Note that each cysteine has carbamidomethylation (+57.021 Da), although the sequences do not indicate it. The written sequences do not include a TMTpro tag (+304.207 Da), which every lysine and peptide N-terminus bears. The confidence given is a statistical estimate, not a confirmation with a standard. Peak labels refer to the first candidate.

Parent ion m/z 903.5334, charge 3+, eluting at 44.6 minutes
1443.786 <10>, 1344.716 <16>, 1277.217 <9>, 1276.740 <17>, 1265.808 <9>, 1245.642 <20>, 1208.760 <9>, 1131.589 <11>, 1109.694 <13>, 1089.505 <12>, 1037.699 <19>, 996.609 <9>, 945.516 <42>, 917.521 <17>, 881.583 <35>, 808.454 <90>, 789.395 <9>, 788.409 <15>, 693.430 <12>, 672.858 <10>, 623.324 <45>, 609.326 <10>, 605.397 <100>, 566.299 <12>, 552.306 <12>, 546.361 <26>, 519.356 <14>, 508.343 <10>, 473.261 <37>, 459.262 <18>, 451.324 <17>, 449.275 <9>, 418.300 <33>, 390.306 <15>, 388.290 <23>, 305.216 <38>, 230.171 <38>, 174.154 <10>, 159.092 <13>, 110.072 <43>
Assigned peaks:
y1 +K	451.32
y2 +G	508.34
y3 +P	605.40
y4 +K	1037.70
y4++	519.36
y6 +LD	1265.81
b1 +L	418.30
b2 +Q	546.36
b3 +F	693.43
b4 +D	808.45
b5 +H	945.52
b5++	473.26
b6 +W	1131.59
b6++	566.30
b7 +N	1245.64
b7++	623.32
b8 +V	1344.72
b8++	672.86
b9 +V	1443.79
a1	390.31
a5	917.52
immonium H	110.07
immonium W	159.09
cleaved tag	305.22
Proposed peptide: LQFDHWNVVLDKPGK
Posterior probability: 99%
Next best: nothing close
PTMs: only the fixed ones
Monoisotopic mass: 2707.5631 Da
Cleavages seen: 13 of 14
From protein: Olfactory marker protein (Omp, Q64288)
Organism: Mus musculus
Neutral mass: 2707.578 Da
Residues the ladder does not order: L10-D11

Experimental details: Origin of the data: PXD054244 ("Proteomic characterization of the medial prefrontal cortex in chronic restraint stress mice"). This one is from Mus musculus. The sample: material: medial prefrontal cortex. Protein cleavage by trypsin. Note that the instrument was Orbitrap Fusion Lumos.